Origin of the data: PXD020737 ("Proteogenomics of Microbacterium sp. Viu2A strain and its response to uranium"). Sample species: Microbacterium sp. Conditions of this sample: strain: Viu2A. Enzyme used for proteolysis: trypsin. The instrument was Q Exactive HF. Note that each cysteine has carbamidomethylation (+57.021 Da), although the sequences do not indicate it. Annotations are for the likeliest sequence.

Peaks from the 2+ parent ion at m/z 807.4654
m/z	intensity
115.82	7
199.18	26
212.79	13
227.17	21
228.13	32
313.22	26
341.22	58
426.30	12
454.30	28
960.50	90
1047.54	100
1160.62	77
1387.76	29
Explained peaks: y9 (960.50), y10 (1047.54), y11 (1160.62), y14 (1387.76), b2 (227.17), b4 (341.22), b5 (454.30), a2 (199.18), a4 (313.22), a5 (426.30), VQ internal (228.13)
Best candidate: LIGGIISPTTGTVQTR
ID confidence: very likely
Mods: none | Molecular formula: C70H124N20O23 | Precursor mass error: +0.9 ppm | Intensity explained: 96% | Bonds covered: 5 of 15 | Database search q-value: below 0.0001 | Observed mass: 1612.916 Da